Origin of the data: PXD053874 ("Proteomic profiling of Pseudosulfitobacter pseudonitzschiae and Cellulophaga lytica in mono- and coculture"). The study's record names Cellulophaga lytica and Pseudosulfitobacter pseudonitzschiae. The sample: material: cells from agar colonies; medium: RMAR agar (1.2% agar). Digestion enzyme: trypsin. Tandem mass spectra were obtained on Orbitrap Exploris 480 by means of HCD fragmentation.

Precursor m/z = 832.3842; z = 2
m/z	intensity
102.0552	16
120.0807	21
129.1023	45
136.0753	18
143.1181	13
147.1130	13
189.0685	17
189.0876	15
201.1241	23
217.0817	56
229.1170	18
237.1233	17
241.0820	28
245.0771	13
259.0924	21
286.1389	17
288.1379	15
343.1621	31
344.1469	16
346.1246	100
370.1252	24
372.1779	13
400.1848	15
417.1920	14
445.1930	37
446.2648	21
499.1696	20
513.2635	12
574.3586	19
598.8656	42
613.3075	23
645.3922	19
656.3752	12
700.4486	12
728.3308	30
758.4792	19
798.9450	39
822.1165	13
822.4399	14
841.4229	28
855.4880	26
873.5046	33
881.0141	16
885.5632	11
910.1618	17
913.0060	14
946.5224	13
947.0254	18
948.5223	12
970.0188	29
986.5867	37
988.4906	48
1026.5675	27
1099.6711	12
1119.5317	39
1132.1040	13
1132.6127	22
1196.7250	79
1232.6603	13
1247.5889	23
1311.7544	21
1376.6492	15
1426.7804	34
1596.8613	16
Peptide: MGVEQMFIDYFQR (prob. 99%)
PTMs: none; Monoisotopic mass: 1662.7534 Da; Precursor error: +0.2 ppm; Share of listed intensity explained: 19%; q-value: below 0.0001; Protein: Amidohydrolase (Celly_0272, F0RH69); Neutral mass: 1662.754 Da; Order taken from the database: M1-G2, Y10-R13
Annotated peaks: {"y7": 988.4906, "y8": 1119.5317, "y5": 728.3308, "y6": 841.4229, "y4": 613.3075, "y9": 1247.5889, "imm(F)": 120.0807, "imm(Y)": 136.0753, "b2": 189.0685, "imm(E)": 102.0552, "y10": 1376.6492, "b3": 288.1379}